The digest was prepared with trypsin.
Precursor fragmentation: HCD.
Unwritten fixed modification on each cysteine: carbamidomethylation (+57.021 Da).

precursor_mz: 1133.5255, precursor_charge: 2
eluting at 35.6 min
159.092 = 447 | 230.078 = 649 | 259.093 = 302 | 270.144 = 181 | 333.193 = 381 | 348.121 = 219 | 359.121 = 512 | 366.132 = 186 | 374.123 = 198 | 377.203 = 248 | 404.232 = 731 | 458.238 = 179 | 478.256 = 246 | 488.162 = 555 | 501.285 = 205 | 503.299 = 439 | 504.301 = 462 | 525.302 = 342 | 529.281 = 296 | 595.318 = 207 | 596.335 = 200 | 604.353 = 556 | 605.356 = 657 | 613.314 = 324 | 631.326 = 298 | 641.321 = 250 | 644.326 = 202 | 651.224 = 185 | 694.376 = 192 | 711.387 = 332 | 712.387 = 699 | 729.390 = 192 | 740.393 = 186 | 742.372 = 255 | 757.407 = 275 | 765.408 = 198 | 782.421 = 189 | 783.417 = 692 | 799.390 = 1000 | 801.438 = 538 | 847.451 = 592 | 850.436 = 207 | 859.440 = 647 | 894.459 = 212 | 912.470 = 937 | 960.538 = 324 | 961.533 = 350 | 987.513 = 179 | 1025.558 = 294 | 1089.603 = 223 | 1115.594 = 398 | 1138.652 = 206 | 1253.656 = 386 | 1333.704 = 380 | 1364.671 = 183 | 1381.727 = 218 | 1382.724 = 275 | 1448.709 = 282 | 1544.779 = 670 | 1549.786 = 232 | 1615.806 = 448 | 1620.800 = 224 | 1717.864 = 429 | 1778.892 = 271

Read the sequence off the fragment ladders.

Precursor m/z = 1133.5255, charge = 2+, neutral mass = 2265.036 Da.

y series read C-terminus first; origin at water plus a proton (19.018):
y? 377.203: +358.185 = a gap, not read here
y? 478.256: +101.053 = T
y? 641.321: +163.065 = Y
y? 742.372: +101.051 = T
y? 799.390: +57.018 = G
y? 912.470: +113.080 = L/I
y? 1025.558: +113.088 = L/I
y? 1138.652: +113.094 = L/I
y? 1381.727: +243.075 = maybe D + Q, or E + N; order not shown
y? 1544.779: +163.052 = Y
y? 1615.806: +71.027 = A
Remaining mass between the last y ion and MH+: 650.24 = a gap, not read here

Here is the b series, read from the N-terminus and starting from a proton (1.007):
b2 230.078: +229.071 = maybe D + N; order not shown
b3 359.121: +129.043 = E
b4 488.162: +129.041 = E
b5 651.224: +163.062 = Y

Combined: {229.071}EEYAY{243.075}LLLGTYT{358.185}. These steps give only the mass of each gap. Leu and Ile weigh the same, so both are written L.

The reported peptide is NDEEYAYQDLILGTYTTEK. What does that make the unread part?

Gap 229.071 -> ND (229.070)
Gap 243.075 -> QD (243.086)
Gap 358.185 -> TEK (358.185)
Total: 2265.032 Da calculated, 2265.036 Da from the precursor.

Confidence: secure
Interpreted peaks:
- 230.078: b2+
- 359.121: b3+
- 374.123: internal-DEE
- 377.203: y3+
- 478.256: y4+
- 488.162: b4+
- 641.321: y5+
- 651.224: b5+
- 742.372: y6+
- 799.390: y7+
- 894.459: y8-H2O+
- 912.470: y8+
- 1025.558: y9+
- 1138.652: y10+
- 1253.656: y11+
- 1364.671: y12-NH3+
- 1381.727: y12+
- 1382.724: y12+ isotope
- 1544.779: y13+
- 1615.806: y14+
- 1778.892: y15+